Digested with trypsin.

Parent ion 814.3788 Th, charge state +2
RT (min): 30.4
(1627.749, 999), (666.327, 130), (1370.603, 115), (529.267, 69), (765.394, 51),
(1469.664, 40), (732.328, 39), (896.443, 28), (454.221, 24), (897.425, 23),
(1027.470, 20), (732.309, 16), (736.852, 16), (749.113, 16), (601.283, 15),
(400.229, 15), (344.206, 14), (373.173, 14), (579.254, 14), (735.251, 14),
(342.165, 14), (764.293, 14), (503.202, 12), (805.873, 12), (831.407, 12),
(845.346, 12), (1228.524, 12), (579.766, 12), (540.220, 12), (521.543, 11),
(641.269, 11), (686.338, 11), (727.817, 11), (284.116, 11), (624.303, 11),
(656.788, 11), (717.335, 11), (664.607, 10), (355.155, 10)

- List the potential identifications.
  SAVVDEMMVHEGPAR - very high, 98%

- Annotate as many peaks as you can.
  400.229	y4
454.221	b5-H2O
529.267	y5
601.283	b6
666.327	y6
732.328	b7
765.394	y7
805.873	precursor-NH3^2+
845.346	b8-H2O
896.443	y8
1027.470	y9
1228.524	b11
1370.603	y12
1469.664	y13
1627.749	precursor